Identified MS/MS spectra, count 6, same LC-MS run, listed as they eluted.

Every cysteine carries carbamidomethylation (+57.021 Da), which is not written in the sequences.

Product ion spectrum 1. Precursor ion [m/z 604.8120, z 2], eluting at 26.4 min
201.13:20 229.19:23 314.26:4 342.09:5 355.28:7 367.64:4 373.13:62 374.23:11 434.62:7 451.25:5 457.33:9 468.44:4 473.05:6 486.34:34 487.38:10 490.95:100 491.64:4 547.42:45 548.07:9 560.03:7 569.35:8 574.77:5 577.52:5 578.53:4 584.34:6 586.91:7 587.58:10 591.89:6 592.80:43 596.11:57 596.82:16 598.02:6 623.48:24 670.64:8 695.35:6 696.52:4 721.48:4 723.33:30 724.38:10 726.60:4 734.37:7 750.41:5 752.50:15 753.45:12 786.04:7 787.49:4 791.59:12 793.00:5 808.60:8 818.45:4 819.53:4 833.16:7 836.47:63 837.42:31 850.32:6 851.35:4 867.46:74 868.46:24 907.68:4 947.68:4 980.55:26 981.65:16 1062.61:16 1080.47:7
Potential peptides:
#1 DLLN[Deamidated]EHLPEK | secure, 99%
Bond coverage: 8 of 9
Precursor neutral mass: 1207.609 Da
Annotation: [(490.95, "y8^2"), (867.46, "y7"), (836.47, "b7"), (373.13, "y3"), (596.11, "parent-H2O^2"), (547.42, "y9^2"), (486.34, "y4"), (837.42, "b7+i"), (723.33, "b6"), (980.55, "y8"), (623.48, "y5"), (868.46, "y7+i"), (229.19, "b2"), (201.13, "a2"), (1062.61, "b9"), (981.65, "y8+i"), (752.50, "y6"), (374.23, "y3+i"), (487.38, "y4+i"), (724.38, "b6+i"), (457.33, "b4"), (569.35, "b5-NH3"), (355.28, "y3-H2O"), (734.37, "y6-H2O"), (695.35, "a6"), (314.26, "a3"), (818.45, "b7-H2O")]

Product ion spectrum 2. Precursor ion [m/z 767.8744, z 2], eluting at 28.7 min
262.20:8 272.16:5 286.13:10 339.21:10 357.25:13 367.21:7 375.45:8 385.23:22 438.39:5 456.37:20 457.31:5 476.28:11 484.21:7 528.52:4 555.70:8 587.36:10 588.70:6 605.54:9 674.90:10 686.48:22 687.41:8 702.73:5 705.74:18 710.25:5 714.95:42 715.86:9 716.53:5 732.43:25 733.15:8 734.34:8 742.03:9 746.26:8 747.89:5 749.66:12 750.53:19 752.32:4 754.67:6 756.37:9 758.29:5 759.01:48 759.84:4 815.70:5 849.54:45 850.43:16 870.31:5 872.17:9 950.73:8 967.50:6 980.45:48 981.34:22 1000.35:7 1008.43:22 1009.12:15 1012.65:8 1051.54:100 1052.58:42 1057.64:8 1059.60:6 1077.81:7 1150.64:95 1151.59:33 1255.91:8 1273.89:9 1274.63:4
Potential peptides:
#1 VN[Deamidated]GIVAMDEETISR | probable, 95%
Bond coverage: 9 of 13
Precursor neutral mass: 1533.734 Da
Annotation: [(1051.54, "y9"), (1150.64, "y10"), (980.45, "y8"), (759.01, "parent-H2O^2"), (849.54, "y7"), (1052.58, "y9+i"), (1151.59, "y10+i"), (686.48, "b7"), (981.34, "y8+i"), (385.23, "b4"), (456.37, "a5"), (850.43, "y7+i"), (357.25, "a4 or y3-H2O"), (476.28, "y4"), (587.36, "y5-H2O"), (605.54, "y5"), (1273.89, "b12"), (687.41, "b7+i"), (262.20, "y2"), (375.45, "y3"), (367.21, "b4-H2O"), (484.21, "b5"), (1059.60, "b10"), (716.53, "y6-H2O"), (272.16, "b3")]

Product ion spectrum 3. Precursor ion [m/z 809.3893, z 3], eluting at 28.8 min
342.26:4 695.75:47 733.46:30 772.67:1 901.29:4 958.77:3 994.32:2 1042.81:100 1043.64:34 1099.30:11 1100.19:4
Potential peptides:
#1 VEIPADWANAQDEAVEAKDEPK with an M+1 precursor | probable, 85%
Bond coverage: 5 of 21
Precursor neutral mass: 2425.146 Da (M+1 peak)
Annotation: [(1042.81, "y19^2"), (695.75, "y19^3"), (733.46, "y20^3"), (1099.30, "y20^2"), (342.26, "b3"), (901.29, "y16^2"), (958.77, "y17^2"), (994.32, "y18^2")]

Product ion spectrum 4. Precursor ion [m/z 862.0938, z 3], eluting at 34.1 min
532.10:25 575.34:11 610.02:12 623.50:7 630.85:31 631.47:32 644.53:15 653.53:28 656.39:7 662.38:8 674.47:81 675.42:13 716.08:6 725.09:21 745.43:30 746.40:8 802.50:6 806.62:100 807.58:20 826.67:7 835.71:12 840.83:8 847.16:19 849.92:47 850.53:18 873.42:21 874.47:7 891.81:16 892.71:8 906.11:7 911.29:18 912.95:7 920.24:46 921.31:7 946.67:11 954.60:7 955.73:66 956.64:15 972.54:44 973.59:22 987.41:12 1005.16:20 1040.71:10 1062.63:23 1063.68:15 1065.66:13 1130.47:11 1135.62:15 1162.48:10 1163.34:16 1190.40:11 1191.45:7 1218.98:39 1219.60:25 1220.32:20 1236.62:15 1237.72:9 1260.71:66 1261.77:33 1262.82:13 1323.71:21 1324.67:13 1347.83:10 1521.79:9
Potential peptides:
#1 GM[Oxidation]LDAAVAGAVYTSPTPDQVYEAIK with an M+1 precursor | secure, 99%
Bond coverage: 16 of 24
Precursor neutral mass: 2583.260 Da (M+1 peak)
Annotation: [(806.62, "y14^2"), (674.47, "y12^2 or b7"), (1260.71, "y11"), (955.73, "y18^2"), (920.24, "y17^2"), (972.54, "b11"), (1218.98, "b24^2"), (1261.77, "y11+i"), (630.85, "y11^2"), (745.43, "b8"), (653.53, "b14-H2O^2"), (532.10, "y9^2"), (1062.63, "y9"), (973.59, "b11+i"), (873.42, "b10"), (725.09, "y13^2"), (1323.71, "b14"), (1005.16, "y19^2"), (847.16, "y15-H2O^2"), (850.53, "y7"), (891.81, "y16^2"), (1135.62, "b12"), (1236.62, "b13"), (1063.68, "y9+i"), (1324.67, "b14+i"), (610.02, "b13-H2O^2"), (575.34, "b6"), (1190.40, "y23^2"), (946.67, "y18-H2O^2"), (1347.83, "y12"), (1040.71, "y20^2"), (1162.48, "b23^2"), (1521.79, "b16"), (1237.72, "b13+i"), (662.38, "b14^2"), (746.40, "b8+i"), (623.50, "y5"), (656.39, "b7-H2O"), (874.47, "b10+i"), (954.60, "b11-H2O"), (802.50, "b9"), (716.08, "y13-H2O^2")]

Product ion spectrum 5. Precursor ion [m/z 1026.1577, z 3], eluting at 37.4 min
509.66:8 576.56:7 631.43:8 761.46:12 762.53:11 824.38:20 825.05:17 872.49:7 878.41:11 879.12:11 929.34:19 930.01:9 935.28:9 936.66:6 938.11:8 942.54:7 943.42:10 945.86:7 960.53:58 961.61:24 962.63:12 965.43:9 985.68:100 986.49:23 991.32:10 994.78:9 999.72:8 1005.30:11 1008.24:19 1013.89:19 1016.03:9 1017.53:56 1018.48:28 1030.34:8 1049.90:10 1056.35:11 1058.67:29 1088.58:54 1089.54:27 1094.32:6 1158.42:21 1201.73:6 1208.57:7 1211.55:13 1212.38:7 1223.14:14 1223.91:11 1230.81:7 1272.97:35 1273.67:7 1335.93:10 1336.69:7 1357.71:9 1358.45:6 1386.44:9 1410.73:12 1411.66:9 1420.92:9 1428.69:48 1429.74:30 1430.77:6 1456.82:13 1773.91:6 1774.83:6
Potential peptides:
#1 N[Deamidated]GPSYAGIGFGGEGYPTFTIAGPTGEGLTSAK with an M+1 precursor | probable, 90%
Bond coverage: 12 of 31
Precursor neutral mass: 3075.451 Da (M+1 peak)
Annotation: [(985.68, "b20-H2O^2"), (960.53, "y10"), (1017.53, "y11"), (1088.58, "y12"), (1428.69, "b15"), (1058.67, "b22^2"), (1018.48, "y11+i"), (1089.54, "y12+i"), (961.61, "y10+i"), (1158.42, "y24^2"), (824.38, "y17^2"), (761.46, "b8"), (878.41, "b18-H2O^2"), (1056.35, "y22^2"), (1335.93, "b28^2"), (943.42, "y10-NH3"), (994.78, "b20^2"), (1420.92, "b30-H2O^2"), (1386.44, "b29^2"), (965.43, "b10"), (1030.34, "b21^2"), (938.11, "b19^2"), (576.56, "y6"), (1208.57, "b13"), (942.54, "y10-H2O"), (1201.73, "y13"), (1774.83, "b18+i"), (1773.91, "b18")]

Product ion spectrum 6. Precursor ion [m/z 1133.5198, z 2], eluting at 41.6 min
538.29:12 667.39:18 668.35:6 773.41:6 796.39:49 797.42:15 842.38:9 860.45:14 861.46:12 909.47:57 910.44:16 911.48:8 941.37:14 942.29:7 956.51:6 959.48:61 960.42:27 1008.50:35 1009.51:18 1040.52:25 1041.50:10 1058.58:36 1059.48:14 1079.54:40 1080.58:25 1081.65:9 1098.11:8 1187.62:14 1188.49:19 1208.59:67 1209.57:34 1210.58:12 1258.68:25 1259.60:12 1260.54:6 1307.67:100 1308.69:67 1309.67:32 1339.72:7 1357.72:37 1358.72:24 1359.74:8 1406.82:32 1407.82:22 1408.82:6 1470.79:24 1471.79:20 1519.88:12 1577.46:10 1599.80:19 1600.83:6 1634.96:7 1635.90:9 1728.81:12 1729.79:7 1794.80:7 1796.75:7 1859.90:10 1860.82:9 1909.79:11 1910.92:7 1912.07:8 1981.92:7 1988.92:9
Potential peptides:
#1 DAVADCDLVVEAVLEQ[Deamidated]MEMK | secure, 99%
Bond coverage: 15 of 19
Precursor neutral mass: 2265.025 Da
Annotation: [(1307.67, "y11"), (1208.59, "y10"), (1308.69, "y11+i"), (959.48, "b9"), (909.47, "y7"), (796.39, "y6"), (1079.54, "y9"), (1357.72, "b13"), (1058.58, "b10"), (1008.50, "y8"), (1209.57, "y10+i"), (1406.82, "y12"), (960.42, "b9+i"), (1258.68, "b12"), (1040.52, "b10-H2O or y18^2"), (1080.58, "y9+i"), (1358.72, "b13+i"), (1470.79, "b14"), (1407.82, "y12+i"), (1471.79, "b14+i"), (1599.80, "b15"), (667.39, "y5"), (1009.51, "y8+i"), (910.44, "y7+i"), (797.42, "y6+i"), (1187.62, "b11"), (860.45, "b8"), (941.37, "b9-H2O"), (1059.48, "b10+i"), (1519.88, "y13"), (538.29, "y4"), (1259.60, "b12+i"), (1728.81, "b16"), (1909.79, "y16"), (1859.90, "b17"), (1860.82, "b17+i"), (842.38, "b8-H2O"), (1988.92, "b18"), (1794.80, "y15"), (1729.79, "b16+i"), (1910.92, "y16+i"), (1339.72, "b13-H2O"), (942.29, "b9-H2O+i"), (1634.96, "y14"), (1600.83, "b15+i"), (668.35, "y5+i")]

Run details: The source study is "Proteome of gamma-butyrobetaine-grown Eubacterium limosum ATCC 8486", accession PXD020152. Organism(s): Eubacterium limosum. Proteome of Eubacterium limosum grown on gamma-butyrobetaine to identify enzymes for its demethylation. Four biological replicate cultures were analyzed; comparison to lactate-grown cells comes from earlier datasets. The sample: strain: ATCC 8486; genome: CP019962.1; material: cells; treatment: gamma-butyrobetaine as growth substrate; dose: 50 mM; medium: defined anaerobic low salt medium. The protein sample was treated with trypsin for digestion. MS/MS acquired on Orbitrap Fusion. Fragments were measured at unit resolution, so match them within 0.5 m/z.